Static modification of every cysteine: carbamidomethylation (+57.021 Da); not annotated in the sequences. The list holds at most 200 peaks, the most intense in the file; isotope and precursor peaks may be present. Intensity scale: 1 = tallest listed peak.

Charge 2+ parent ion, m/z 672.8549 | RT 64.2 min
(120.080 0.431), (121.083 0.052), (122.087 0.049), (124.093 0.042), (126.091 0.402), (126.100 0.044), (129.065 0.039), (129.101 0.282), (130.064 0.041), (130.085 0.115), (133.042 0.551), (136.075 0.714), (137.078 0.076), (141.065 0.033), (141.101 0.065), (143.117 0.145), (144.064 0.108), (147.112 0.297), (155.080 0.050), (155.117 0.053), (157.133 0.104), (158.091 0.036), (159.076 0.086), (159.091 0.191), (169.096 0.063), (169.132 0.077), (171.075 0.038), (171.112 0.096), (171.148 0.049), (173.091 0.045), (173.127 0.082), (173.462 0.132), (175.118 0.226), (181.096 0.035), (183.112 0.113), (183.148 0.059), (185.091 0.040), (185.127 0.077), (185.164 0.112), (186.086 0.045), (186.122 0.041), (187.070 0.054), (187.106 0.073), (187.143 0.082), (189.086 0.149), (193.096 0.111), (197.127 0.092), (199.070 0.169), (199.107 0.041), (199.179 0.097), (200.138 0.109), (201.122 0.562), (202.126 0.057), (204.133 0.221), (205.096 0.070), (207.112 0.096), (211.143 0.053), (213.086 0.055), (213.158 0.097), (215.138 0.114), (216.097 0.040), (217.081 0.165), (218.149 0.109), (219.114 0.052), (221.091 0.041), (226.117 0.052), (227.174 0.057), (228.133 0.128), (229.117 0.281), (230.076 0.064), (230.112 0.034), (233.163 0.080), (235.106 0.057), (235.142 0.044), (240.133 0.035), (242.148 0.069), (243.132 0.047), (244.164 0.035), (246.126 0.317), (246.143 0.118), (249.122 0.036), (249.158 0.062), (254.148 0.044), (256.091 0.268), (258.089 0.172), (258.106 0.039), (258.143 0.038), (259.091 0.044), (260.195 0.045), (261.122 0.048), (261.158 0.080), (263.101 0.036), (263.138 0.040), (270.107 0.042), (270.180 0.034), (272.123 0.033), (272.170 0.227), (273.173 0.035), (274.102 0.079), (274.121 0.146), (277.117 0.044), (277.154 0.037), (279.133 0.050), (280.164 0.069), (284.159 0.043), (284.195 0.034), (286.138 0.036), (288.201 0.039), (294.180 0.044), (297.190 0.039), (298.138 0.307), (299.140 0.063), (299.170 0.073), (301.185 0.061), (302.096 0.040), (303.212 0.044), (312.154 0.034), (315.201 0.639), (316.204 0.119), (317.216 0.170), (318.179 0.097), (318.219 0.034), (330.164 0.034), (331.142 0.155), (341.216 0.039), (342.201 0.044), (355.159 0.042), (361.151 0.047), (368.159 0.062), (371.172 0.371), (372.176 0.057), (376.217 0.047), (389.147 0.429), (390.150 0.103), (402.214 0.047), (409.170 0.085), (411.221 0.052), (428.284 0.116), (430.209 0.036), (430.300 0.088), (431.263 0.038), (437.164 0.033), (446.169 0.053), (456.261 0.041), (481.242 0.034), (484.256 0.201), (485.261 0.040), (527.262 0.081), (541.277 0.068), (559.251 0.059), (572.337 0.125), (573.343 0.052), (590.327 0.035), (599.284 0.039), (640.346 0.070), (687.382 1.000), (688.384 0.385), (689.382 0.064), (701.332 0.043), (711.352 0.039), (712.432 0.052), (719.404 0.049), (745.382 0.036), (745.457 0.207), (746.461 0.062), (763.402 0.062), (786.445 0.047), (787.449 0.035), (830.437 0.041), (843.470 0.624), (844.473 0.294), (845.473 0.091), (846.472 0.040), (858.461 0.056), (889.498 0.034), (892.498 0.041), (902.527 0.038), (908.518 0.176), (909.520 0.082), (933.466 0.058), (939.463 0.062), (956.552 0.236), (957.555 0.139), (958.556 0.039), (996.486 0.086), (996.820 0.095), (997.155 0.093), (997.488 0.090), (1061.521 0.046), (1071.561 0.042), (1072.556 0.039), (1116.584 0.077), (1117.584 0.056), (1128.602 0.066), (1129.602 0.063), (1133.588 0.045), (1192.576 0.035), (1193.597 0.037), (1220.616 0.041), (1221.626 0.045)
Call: DLCIGVPCILGK 99%
Theoretical neutral mass: 1343.6941 Da
Precursor mass error: +0.8 ppm
Bond coverage: 10 of 11
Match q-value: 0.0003
Identified fragments: 147.112 (y1 +K) | 204.133 (y2 +G) | 317.216 (y3 +L) | 430.300 (y4 +I) | 590.327 (y5 +C) | 687.382 (y6 +P) | 786.445 (y7 +V) | 843.470 (y8 +G) | 956.552 (y9 +I) | 1116.584 (y10 +C) | 229.117 (b2 +DL) | 389.147 (b3 +C) | 559.251 (b5 +IG) | 129.101 (y1-18) | 130.085 (y1-17) | 186.122 (y2-18) | 187.106 (y2-17) | 201.122 (a2) | 361.151 (a3) | 254.148 (internal GVP) | 270.180 (internal IGV) | 284.195 (internal ILG) | 331.142 (internal CIG) | 371.172 (internal PCI) | 430.209 (internal CIGV) | 484.256 (internal PCIL) | 541.277 (internal PCILG) | 133.042 (immonium C(cam)) | 202.126 (a2 13C) | 318.219 (y3 13C) | 372.176 (internal PCI 13C) | 390.150 (b3 13C) | 485.261 (internal PCIL 13C) | 688.384 (y6 13C) | 689.382 (y6 13C2) | 787.449 (y7 13C) | 844.473 (y8 13C) | 845.473 (y8 13C2) | 846.472 (y8 13C3) | 957.555 (y9 13C) | 958.556 (y9 13C2) | 1117.584 (y10 13C)
Probable second peptide in the scan: DTGYYGFLLPAK (2+), giving 217.081 (b2) | 218.149 (y2) | 274.102 (b3) | 315.201 (y3) | 428.284 (y4) | 437.164 (b4) | 745.457 (y7) | 908.518 (y8) | 1128.602 (y10)

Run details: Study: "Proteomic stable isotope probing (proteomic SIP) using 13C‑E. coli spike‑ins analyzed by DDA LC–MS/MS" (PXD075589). Sample details: organism: mouse gut microbiome with Escherichia coli spike-in; material: feces peptides spiked with E. coli peptides; treatment: 13C-labeled E. coli peptide spike-in; dose: 50 atom% 13C. The proteins underwent trypsin digestion. Mass spectrometer: Orbitrap Fusion. Fragmentation method: HCD.